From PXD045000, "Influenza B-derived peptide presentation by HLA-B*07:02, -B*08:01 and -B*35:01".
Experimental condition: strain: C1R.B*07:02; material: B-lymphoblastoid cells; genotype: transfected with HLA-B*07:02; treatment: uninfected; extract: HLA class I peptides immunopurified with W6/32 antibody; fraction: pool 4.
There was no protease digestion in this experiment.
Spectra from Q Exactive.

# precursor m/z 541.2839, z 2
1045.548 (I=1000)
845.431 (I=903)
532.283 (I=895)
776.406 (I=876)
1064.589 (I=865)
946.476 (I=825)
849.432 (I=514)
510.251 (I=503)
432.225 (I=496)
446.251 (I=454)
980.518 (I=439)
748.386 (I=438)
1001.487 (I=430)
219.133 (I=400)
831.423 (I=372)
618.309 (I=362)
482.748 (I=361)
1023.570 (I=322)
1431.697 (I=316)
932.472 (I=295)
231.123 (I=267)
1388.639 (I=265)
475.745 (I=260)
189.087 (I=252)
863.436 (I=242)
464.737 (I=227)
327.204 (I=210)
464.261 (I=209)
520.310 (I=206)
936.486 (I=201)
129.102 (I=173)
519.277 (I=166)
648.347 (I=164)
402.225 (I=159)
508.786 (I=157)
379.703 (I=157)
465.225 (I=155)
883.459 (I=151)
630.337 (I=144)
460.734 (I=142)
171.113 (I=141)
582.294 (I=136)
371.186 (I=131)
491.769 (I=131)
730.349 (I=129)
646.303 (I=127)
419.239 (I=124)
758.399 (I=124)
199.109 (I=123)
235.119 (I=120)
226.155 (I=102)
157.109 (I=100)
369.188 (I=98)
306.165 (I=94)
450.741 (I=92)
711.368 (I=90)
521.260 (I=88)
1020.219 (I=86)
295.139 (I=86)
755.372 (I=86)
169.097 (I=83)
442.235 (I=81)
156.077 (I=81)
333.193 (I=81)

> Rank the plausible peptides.
#1 TPKHPSQSTV (0.99)

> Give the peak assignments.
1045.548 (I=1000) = n/a
845.431 (I=903) = b8-H2O
532.283 (I=895) = precursor-H2O²⁺
776.406 (I=876) = b7
1064.589 (I=865) = n/a
946.476 (I=825) = b9-H2O
849.432 (I=514) = n/a
510.251 (I=503) = n/a
432.225 (I=496) = b8²⁺
446.251 (I=454) = b4-H2O
980.518 (I=439) = y9
748.386 (I=438) = n/a
1001.487 (I=430) = n/a
219.133 (I=400) = y2
831.423 (I=372) = n/a
618.309 (I=362) = y6
482.748 (I=361) = b9²⁺
1023.570 (I=322) = n/a
1431.697 (I=316) = n/a
932.472 (I=295) = n/a
231.123 (I=267) = n/a
1388.639 (I=265) = n/a
475.745 (I=260) = n/a
189.087 (I=252) = int ST
863.436 (I=242) = b8
464.737 (I=227) = n/a
327.204 (I=210) = b3
464.261 (I=209) = b4
520.310 (I=206) = n/a
936.486 (I=201) = n/a
129.102 (I=173) = n/a
519.277 (I=166) = n/a
648.347 (I=164) = b6
402.225 (I=159) = n/a
508.786 (I=157) = n/a
379.703 (I=157) = b7-H2O²⁺
465.225 (I=155) = n/a
883.459 (I=151) = y8
630.337 (I=144) = b6-H2O
460.734 (I=142) = n/a
171.113 (I=141) = a2
582.294 (I=136) = n/a
371.186 (I=131) = n/a
491.769 (I=131) = n/a
730.349 (I=129) = n/a
646.303 (I=127) = n/a
419.239 (I=124) = n/a
758.399 (I=124) = b7-H2O
199.109 (I=123) = b2
235.119 (I=120) = int HP
226.155 (I=102) = int PK
157.109 (I=100) = n/a
369.188 (I=98) = y7-H2O²⁺
306.165 (I=94) = y3
450.741 (I=92) = n/a
711.368 (I=90) = n/a
521.260 (I=88) = y5
1020.219 (I=86) = n/a
295.139 (I=86) = n/a
755.372 (I=86) = y7
169.097 (I=83) = n/a
442.235 (I=81) = y8²⁺
156.077 (I=81) = n/a
333.193 (I=81) = n/a

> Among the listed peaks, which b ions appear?
b2, b3, b4, b6, b7, b8 and b9.

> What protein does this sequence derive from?
Ankyrin repeat domain-containing protein 11 (ANKRD11, Q6UB99), residues 136 to 145.

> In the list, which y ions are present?
y2, y3, y5, y6, y7, y8 and y9.

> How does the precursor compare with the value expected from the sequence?
The error is -2.9 ppm, given a calculated m/z of 541.2855.